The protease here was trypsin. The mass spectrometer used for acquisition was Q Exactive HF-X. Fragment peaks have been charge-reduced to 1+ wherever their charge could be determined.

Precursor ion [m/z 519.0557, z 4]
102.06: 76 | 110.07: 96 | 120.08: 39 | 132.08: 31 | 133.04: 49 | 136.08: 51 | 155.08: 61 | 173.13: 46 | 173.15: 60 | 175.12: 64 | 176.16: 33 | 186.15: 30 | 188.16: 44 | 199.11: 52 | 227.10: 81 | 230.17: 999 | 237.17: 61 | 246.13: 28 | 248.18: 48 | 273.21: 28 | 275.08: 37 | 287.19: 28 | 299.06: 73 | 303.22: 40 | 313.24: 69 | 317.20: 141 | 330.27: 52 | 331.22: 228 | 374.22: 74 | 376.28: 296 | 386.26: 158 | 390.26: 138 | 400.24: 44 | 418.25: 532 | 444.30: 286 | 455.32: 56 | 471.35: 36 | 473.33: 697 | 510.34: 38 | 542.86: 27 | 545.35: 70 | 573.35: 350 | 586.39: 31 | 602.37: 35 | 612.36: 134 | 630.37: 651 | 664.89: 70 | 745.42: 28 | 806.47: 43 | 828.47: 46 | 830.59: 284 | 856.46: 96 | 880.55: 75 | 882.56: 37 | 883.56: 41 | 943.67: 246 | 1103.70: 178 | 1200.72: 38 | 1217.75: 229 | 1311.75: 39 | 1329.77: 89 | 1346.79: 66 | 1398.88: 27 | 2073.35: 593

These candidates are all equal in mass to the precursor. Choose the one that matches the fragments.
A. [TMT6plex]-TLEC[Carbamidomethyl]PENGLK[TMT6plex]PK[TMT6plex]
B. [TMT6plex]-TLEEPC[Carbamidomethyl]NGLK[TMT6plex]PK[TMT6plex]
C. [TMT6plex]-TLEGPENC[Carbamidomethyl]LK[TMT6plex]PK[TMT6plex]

Best fit: C
Matched b and y ion counts: 8 for A, 8 for B and 13 for C.

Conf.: 99%
Matched peaks:
230.17,tag ion
473.33,y(2)
630.37,b(4)
573.35,b(3)
376.28,y(1)
444.30,b(2)
830.59,y(3)
943.67,y(4)
1217.75,y(6)
331.22,b(1)
1103.70,y(5)
612.36,b(4)-H2O
856.46,b(6)
1329.77,y(7)-NH3
227.10,int(PE)
102.06,Imm-E
545.35,a(3)
664.89,y(7)-H2O²⁺
1346.79,y(7)
155.08,int(GP)
237.17,y(2)²⁺
455.32,y(2)-H2O
199.11,int(PE-CO)
133.04,Imm-C(cam)
828.47,a(6)
303.22,a(1)
1200.72,y(6)-NH3
275.08,int(NC[Carbamidomethyl])
471.35,int(LK[TMT6plex])
602.37,a(4)
745.42,int(NC[Carbamidomethyl]LK[TMT6plex])